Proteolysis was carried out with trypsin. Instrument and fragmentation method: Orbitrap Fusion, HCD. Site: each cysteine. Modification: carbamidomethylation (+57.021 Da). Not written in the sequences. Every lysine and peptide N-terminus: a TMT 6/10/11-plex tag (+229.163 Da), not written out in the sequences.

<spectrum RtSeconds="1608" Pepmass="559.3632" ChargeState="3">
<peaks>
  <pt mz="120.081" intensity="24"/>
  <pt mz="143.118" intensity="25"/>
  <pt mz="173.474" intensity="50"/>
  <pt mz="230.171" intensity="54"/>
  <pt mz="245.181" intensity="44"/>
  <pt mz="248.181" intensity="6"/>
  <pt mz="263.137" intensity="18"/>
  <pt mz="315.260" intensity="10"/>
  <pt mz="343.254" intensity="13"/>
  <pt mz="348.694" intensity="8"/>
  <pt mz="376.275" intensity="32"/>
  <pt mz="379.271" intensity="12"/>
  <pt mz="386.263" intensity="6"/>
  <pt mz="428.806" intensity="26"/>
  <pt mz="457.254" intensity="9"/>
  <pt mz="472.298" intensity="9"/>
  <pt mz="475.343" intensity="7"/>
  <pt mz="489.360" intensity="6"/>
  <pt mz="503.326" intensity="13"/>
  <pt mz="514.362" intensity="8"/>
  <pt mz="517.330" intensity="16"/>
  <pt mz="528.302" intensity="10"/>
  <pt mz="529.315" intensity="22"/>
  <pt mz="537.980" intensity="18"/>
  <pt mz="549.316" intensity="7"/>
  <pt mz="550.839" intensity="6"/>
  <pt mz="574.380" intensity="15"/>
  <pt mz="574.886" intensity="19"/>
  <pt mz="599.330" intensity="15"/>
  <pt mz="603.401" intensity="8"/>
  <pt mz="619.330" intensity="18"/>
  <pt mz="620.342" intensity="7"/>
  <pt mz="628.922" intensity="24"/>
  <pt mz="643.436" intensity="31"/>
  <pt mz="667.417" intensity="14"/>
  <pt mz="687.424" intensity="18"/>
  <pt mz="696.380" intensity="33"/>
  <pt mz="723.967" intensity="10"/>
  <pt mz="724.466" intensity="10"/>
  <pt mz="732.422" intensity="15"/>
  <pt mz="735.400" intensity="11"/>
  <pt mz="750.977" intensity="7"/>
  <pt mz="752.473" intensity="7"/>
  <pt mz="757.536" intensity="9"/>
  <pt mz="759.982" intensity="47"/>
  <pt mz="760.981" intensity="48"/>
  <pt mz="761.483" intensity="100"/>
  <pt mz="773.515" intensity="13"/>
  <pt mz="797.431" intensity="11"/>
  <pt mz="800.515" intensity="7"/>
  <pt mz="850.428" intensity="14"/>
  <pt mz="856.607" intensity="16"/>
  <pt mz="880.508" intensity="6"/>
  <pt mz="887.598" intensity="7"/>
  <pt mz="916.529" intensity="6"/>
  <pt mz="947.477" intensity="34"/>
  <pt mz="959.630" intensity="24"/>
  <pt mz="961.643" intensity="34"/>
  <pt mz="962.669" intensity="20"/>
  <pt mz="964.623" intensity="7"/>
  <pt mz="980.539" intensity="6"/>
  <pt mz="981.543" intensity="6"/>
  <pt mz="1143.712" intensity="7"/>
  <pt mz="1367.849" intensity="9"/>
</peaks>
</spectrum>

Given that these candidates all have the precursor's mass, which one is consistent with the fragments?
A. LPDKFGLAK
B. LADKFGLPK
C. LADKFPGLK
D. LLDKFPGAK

Answer: C (LADKFPGLK). Matched b and y fragment ions: 3 for A, 7 for B, 9 for C and 3 for D.

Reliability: very likely, 95%
Matched peaks:
ion	m/z
imm(F)	120.08
intact tag	230.17
y2^2	245.18
a1	315.26
b1	343.25
y1	376.28
y2	489.36
b5^2	517.33
b3	529.32
y6^2	574.38
y6^2 M+1	574.89
y4	643.44
y8^2	667.42